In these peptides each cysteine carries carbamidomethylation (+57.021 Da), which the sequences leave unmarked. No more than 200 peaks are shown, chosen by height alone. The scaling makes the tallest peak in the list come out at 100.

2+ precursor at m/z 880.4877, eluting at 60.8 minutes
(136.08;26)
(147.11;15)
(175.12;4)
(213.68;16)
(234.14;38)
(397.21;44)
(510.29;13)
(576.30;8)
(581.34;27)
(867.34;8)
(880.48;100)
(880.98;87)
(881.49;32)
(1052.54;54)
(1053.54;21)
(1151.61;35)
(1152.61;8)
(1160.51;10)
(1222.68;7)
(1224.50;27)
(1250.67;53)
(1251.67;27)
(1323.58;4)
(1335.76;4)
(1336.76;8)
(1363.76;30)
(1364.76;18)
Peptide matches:
1. RIPVDVAEGDVVIYSK [0.90]
Formula: C79H130N20O25 | Theoretical neutral mass: 1758.9516 Da | Intensity explained: 89% | Cleavages seen: 7 of 15 | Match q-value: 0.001 | Precursor neutral mass: 1758.961 Da
Marked peaks: immonium Y 136.08; y1 147.11; y2 234.14; y3 397.21; y4 510.29; b11++ 576.30; b5 581.34; prec++ 880.48; prec++ isotope 880.98; prec++ 2nd isotope 881.49; b10 1052.54; b10 isotope 1053.54; b11 1151.61; b11 isotope 1152.61; a12 1222.68; b12 1250.67; b12 isotope 1251.67; a13 1335.76; b13 1363.76; b13 isotope 1364.76

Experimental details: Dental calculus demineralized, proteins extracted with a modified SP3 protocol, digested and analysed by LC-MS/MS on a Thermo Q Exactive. Enzyme: trypsin. The measurements were made on Q Exactive.